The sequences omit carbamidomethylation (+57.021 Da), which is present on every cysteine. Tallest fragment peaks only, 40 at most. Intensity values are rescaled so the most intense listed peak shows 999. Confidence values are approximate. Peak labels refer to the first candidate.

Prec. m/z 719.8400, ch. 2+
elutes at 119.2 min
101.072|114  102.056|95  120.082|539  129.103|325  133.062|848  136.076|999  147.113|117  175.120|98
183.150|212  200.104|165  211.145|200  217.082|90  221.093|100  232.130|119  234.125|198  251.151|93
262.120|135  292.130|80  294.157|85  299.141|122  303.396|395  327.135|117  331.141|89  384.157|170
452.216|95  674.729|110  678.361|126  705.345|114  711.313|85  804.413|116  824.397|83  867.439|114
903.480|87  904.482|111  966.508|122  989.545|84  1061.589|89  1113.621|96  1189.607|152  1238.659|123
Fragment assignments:
  133.062 y1
  232.130 y2
  452.216 y4
  262.120 b2
  711.313 b6
  824.397 b7
  331.141 b3-H2O
  234.125 a2
  200.104 int. QA
  221.093 int. YG
  292.130 int. YQ
  299.141 int. YY-CO
  327.135 int. YY
  384.157 int. YYG
  101.072 immonium Q
  120.082 immonium F
  136.076 immonium Y
ID: NFSYQALYYGVN (0.99)
Modified residues: none; Molecular formula: C68H91N15O20; Calculated monoisotopic mass: 1437.6565 Da; Error: +6.2 ppm; Cleavages seen: 6 of 11; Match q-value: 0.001; Protein's organism: Drosophila melanogaster; Measured neutral mass: 1437.665 Da; Stretches of unproven order: N1-F2, S3-A6, Y9-G10
Another precursor seems to contribute: GHVIDGVSEFPLVVSDEVQK, charge 3, m/z 718.71; its peaks: y1 147.113, b3 294.157, b7 678.361, y6 705.345, y7 804.413, y8 903.480, y10 1113.621

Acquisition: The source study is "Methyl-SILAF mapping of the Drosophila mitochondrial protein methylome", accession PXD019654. Source species: Drosophila melanogaster. enzyme=trypsin. Precursor fragmentation: HCD.